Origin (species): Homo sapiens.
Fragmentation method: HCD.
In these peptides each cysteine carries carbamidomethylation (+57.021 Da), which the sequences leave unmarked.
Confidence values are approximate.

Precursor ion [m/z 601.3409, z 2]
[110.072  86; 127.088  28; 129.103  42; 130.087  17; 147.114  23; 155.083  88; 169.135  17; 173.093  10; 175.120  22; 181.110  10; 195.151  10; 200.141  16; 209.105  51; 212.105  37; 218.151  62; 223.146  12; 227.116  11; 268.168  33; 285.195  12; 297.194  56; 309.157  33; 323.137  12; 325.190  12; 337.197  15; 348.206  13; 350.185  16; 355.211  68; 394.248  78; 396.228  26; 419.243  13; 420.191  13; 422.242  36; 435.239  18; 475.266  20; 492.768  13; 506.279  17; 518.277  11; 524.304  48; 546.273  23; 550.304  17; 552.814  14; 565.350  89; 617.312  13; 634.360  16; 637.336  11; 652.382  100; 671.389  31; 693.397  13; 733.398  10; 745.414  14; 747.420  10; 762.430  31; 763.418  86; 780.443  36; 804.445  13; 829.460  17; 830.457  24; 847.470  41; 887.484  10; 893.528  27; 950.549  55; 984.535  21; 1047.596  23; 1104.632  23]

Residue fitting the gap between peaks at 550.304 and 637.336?
Subtraction gives 87.032, which matches the residue mass of serine (S) (87.032).

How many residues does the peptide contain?
Its length is 12 residues.

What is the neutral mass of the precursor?
Result 1200.667 Da; calc: (m/z − 1.00728) × 2.

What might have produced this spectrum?
PGPGLQSPLHAK
Match probability: 99%

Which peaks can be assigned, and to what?
y(6) = 652.382 | y(5) = 565.350 | b(2) = 155.083 | immonium H = 110.072 | y(7)-NH3 = 763.418 | a(5) = 394.248 | y(3) = 355.211 | y(2) = 218.151 | y(9) = 950.549 | internal-HA = 209.105 | y(10)++ = 524.304 | y(1)-H2O = 129.103 | b(9) = 847.470 | internal-GPG = 212.105 | b(5) = 422.242 | y(7) = 780.443 | b(4) = 309.157 | internal-PGL = 268.168 | y(7)-H2O = 762.430 | a(2) = 127.088 | y(8) = 893.528 | internal-PGLQ = 396.228 | y(10) = 1047.596 | y(1) = 147.114 | y(11) = 1104.632 | b(10) = 984.535 | internal-SPLH = 435.239 | b(6) = 550.304 | b(9)-H2O = 829.460 | y(1)-NH3 = 130.087 | y(2)-H2O = 200.141 | y(11)++ = 552.814 | b(10)++ = 492.768 | internal-PLH = 348.206 | internal-PLHA = 419.243 | internal-GPGL = 325.190 | b(7) = 637.336 | internal-HA-CO = 181.110